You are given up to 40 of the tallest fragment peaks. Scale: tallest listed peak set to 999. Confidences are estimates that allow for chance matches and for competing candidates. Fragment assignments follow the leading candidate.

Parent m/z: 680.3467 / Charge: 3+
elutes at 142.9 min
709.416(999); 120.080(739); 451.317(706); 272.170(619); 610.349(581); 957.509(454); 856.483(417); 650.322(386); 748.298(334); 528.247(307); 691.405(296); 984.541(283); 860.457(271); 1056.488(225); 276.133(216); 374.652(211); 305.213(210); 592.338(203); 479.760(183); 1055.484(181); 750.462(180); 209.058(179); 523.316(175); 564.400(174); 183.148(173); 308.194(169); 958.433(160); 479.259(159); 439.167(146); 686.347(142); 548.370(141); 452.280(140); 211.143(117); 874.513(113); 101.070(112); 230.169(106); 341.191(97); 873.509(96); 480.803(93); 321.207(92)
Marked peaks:
  272.170 y_2 +PR
  439.167 y_3 +S[Phospho]
  748.298 y_6 +PPD
  374.652 y_6(2+)
  958.433 y_8 +PL
  1055.484 y_9 +P
  528.247 y_9(2+)
  452.280 b_1 +[TMTpro]-F
  523.316 b_2 +A
  610.349 b_3 +S
  709.416 b_4 +V
  856.483 b_5 +F
  984.541 b_6 +Q
  341.191 y_3-98
  650.322 y_6-98
  860.457 y_8-98
  957.509 y_9-98
  479.259 y_9-98(2+)
  592.338 b_3-18
  691.405 b_4-18
  183.148 int PL-28
  211.143 int PL
  276.133 int FQ
  308.194 int PPL
  101.070 immonium Q
  120.080 immonium F
  305.213 whole tag
  479.760 y_9-98(2+)+i
  1056.488 y_9+i
First choice: [TMTpro]-FASVFQPPLPPDS[Phospho]PR
Confidence: high
PTMs: a TMTpro tag on the N-terminus and phosphorylation on S13
Formula: C86[13C]7H141N20[15N]2O27P
Calculated mass: 2038.0250 Da
Bonds covered: 10 of 14
Measured neutral mass: 2038.018 Da
Order not shown by the fragments: P8-L9, P10-D12, P14-R15

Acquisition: Recorded for this sample: fraction: 7. Digested with trypsin. The fragmentation method was HCD.